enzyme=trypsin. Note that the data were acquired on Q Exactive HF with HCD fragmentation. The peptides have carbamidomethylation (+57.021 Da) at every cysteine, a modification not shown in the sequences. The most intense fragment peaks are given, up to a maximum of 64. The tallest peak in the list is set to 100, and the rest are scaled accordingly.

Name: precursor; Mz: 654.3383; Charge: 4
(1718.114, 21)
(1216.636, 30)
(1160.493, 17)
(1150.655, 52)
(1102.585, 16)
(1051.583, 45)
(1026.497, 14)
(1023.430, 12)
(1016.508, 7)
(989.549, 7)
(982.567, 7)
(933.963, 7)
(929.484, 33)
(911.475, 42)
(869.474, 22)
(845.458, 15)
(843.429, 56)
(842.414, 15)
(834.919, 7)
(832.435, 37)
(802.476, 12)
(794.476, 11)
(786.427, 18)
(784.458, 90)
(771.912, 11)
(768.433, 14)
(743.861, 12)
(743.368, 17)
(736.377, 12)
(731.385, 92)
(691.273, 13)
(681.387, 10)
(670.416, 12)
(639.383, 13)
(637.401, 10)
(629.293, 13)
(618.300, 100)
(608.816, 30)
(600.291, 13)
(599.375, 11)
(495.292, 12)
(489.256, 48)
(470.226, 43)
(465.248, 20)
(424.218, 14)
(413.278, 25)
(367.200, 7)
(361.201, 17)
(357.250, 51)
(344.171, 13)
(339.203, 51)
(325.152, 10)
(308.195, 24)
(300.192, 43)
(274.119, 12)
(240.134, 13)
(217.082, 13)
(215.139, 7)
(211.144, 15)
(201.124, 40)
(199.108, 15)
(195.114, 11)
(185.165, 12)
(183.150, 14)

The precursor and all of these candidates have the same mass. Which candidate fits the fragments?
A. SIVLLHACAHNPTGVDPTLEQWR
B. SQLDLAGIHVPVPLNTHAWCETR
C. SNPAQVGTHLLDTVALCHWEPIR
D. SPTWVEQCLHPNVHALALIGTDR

Pick A, SIVLLHACAHNPTGVDPTLEQWR. b and y ions with a match: 15 for A, 0 for B, 0 for C and 0 for D.

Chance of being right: 99%
Peak identities:
- int. PT, 199.108
- b2, 201.124
- int. TL, 215.139
- b3, 300.192
- y2-NH3, 344.171
- y2, 361.201
- b4, 413.278
- y7^2+, 465.248
- int. PTGVD, 470.226
- y3, 489.256
- y4-H2O, 600.291
- b11^2+, 608.816
- y4, 618.300
- y5, 731.385
- b14^2+, 736.377
- y6, 832.435
- b16-NH3^2+, 834.919
- b16^2+, 843.429
- y7-H2O, 911.475
- y7, 929.484
- b18-NH3^2+, 933.963
- y8-H2O, 1026.497
- b10, 1102.585
- b11, 1216.636